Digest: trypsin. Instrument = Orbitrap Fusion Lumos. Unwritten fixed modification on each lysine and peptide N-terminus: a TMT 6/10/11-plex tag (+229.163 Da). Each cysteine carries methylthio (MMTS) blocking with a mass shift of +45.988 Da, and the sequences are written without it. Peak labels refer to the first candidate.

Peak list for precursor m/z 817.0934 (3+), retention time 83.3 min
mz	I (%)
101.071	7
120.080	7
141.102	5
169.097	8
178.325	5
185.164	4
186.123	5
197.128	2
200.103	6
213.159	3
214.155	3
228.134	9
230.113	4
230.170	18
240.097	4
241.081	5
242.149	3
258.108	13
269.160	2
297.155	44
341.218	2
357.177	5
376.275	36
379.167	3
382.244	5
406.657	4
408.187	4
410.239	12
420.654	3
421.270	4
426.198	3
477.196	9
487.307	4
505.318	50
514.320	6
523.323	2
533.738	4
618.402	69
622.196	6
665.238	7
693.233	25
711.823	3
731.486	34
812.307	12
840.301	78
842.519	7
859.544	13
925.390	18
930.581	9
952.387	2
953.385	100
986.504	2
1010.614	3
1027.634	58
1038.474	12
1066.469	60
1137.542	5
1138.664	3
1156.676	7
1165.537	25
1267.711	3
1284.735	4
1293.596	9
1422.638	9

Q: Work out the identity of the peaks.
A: 101.071 imm(Q) | 120.080 imm(F) | 141.102 internal PA-CO | 169.097 internal PA | 185.164 internal LV-CO | 200.103 internal AQ | 213.159 internal LV | 214.155 internal QI-CO | 228.134 internal VQ | 230.113 internal QE-CO | 230.170 intact tag | 240.097 internal QE-H2O | 242.149 internal QI | 258.108 internal QE | 297.155 internal PAQ | 341.218 internal LVQ | 357.177 internal VQE | 376.275 y1 | 379.167 b1 | 410.239 internal PAQI | 421.270 y5-H2O²⁺ | 426.198 internal QEPA | 487.307 y2-H2O | 505.318 y2 | 514.320 y7²⁺ | 523.323 internal PAQII | 618.402 y3 | 622.196 b2 | 665.238 a3 | 693.233 b3 | 731.486 y4 | 812.307 a4 | 840.301 b4 | 842.519 y5-NH3 | 859.544 y5 | 925.390 a5 | 930.581 y6 | 953.385 b5 | 1010.614 y7-NH3 | 1027.634 y7 | 1038.474 a6 | 1066.469 b6 | 1137.542 a7 | 1138.664 y8-H2O | 1156.676 y8 | 1165.537 b7 | 1267.711 y9-NH3 | 1284.735 y9 | 1293.596 b8 | 1422.638 b9

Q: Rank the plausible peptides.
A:
#1 CY(ph)AFLLVQEPAQIIEK: 99%

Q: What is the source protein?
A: Titin (Ttn, A2ASS6), residues 6019 to 6034.

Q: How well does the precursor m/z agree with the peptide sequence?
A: Theory gives m/z 817.0941; the error is then -0.8 ppm.

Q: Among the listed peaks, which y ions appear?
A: y1, y2, y3, y4, y5, y6, y7, y8 and y9.

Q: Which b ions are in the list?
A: b1, b2, b3, b4, b5, b6, b7, b8 and b9.